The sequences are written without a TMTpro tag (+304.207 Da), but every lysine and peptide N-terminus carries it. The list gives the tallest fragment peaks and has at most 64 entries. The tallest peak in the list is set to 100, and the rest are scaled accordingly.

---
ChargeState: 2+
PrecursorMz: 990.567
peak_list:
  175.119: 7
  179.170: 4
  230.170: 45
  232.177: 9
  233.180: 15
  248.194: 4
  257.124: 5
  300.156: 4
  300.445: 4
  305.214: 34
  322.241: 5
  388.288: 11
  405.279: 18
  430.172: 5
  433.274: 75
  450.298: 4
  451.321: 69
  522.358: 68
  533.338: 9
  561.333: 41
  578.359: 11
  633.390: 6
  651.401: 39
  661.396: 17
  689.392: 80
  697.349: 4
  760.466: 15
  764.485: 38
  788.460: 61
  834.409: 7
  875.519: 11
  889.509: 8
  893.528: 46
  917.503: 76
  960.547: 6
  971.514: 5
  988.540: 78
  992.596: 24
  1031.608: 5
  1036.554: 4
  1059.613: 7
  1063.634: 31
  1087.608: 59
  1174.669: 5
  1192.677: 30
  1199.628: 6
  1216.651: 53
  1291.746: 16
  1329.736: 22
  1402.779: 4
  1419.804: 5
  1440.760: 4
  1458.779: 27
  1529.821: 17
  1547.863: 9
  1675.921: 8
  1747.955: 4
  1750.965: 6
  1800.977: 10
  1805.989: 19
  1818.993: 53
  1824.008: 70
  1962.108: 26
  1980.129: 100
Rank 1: QQQVEAVELEAK
Reliability: almost certain
Monoisotopic mass: 1979.1185 Da | Intensity explained: 78% | Cleavages seen: 11 of 11 | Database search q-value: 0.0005 | From protein: Kinectin (KTN1, Q86UP2) | Observed mass: 1979.119 Da
Assigned peaks: 451.32 y(1); 522.36 y(2); 651.40 y(3); 764.49 y(4); 893.53 y(5); 992.60 y(6); 1063.63 y(7); 1192.68 y(8); 1291.75 y(9); 1419.80 y(10); 1547.86 y(11); 433.27 b(1); 561.33 b(2); 689.39 b(3); 788.46 b(4); 917.50 b(5); 988.54 b(6); 1087.61 b(7); 1216.65 b(8); 1329.74 b(9); 1458.78 b(10); 1529.82 b(11); 633.39 y(3)-18; 875.52 y(5)-18; 1174.67 y(8)-18; 1402.78 y(10)-17; 971.51 b(6)-17; 1199.63 b(8)-17; 1440.76 b(10)-18; 405.28 a(1); 533.34 a(2); 661.40 a(3); 760.47 a(4); 889.51 a(5); 960.55 a(6); 1059.61 a(7); 1980.13 prec; 257.12 internal QQ; 300.16 internal VEA; 305.21 cleaved tag

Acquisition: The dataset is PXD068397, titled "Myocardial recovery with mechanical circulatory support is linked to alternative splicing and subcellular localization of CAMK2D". organism=Homo sapiens. Digestion was done with trypsin. Measured on Q Exactive HF-X. The software merged each recognised isotope cluster into one peak at charge 1.